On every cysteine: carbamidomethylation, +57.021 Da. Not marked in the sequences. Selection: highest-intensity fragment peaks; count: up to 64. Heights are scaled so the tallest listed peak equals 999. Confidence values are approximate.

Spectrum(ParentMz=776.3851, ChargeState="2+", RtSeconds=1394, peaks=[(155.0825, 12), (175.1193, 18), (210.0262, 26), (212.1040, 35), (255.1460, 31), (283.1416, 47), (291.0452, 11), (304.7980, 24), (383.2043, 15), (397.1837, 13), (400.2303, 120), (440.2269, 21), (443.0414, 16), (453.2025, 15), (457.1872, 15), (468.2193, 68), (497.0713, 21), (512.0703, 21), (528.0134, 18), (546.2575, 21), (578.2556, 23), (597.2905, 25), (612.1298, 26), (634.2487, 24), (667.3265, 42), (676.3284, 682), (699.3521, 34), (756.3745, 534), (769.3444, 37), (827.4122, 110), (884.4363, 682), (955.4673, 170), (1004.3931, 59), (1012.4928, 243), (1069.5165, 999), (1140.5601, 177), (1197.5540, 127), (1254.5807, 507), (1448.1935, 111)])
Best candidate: LSPGGAGGAGAGGGGQPGAR
How sure: secure
Not ruled out: none in contention
PTMs: none; Elemental formula: C62H102N24O23; Calculated monoisotopic mass: 1550.7550 Da; Matched intensity: 88%; Cleavages seen: 13 of 19; Protein match: Patatin (CHLRE_06g262400v5, A0A2K3DMS3); Protein's organism: Chlamydomonas reinhardtii; Neutral mass: 1550.756 Da; Order not shown by the fragments: L1-S2, G13-Q16, P17-A19
Assignments: 1069.5165 [y14+], 676.3284 [y18++], 884.4363 [y11+], 756.3745 [y9+], 1254.5807 [y17+], 1012.4928 [y13+], 1140.5601 [y15+], 955.4673 [y12+], 1197.5540 [y16+], 400.2303 [y4+], 827.4122 [y10+], 283.1416 [internal GQP], 212.1040 [internal PGG], 699.3521 [y8+], 597.2905 [b8+], 175.1193 [y1+], 383.2043 [y4-NH3+], 397.1837 [internal PGGAGG], 155.0825 [internal PG]

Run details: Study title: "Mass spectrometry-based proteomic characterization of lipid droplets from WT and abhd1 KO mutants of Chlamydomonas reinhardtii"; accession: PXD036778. Sample organism: Chlamydomonas reinhardtii. Sample conditions: material: isolated lipid droplets; treatment: nitrogen starvation; genotype: abhd1-2 knockout. Proteins were proteolysed with trypsin. MS used: Q Exactive HF.